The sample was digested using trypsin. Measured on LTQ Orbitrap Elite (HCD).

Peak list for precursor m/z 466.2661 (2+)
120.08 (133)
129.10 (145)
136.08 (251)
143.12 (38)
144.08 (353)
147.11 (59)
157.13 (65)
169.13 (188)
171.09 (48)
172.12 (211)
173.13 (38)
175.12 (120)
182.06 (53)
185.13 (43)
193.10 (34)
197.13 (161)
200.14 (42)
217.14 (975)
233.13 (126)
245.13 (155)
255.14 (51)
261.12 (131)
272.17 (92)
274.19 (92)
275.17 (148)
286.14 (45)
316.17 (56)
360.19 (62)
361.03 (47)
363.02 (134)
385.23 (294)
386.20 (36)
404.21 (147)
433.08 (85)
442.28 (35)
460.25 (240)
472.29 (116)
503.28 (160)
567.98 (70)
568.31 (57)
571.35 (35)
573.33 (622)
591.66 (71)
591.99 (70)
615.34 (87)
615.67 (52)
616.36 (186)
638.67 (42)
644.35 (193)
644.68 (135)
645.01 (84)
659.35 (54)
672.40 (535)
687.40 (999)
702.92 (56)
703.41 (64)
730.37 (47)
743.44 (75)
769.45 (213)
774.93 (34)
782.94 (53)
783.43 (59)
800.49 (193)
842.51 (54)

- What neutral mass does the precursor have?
  Taking the proton mass 1.00728 off the m/z and then multiplying by 2 gives 930.518 Da.

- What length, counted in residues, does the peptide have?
  9 amino acid residues.

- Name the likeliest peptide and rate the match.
  MIALVEGAK (confidence 0.99)

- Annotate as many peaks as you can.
  y1-H2O	129.10
y1	147.11
y2-H2O	200.14
a2	217.14
b2	245.13
y3	275.17
internal VEG	286.14
b3	316.17
y4-H2O	386.20
y4	404.21
y5	503.28
y6	616.36
y7	687.40
y8	800.49

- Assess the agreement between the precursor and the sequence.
  Compared with the calculated m/z (466.2677), the error amounts to -3.4 ppm.

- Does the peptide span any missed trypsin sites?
  None were missed.

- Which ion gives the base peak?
  That peak, m/z 687.40, is y7: the last 7 residues (ALVEGAK), charge 1+.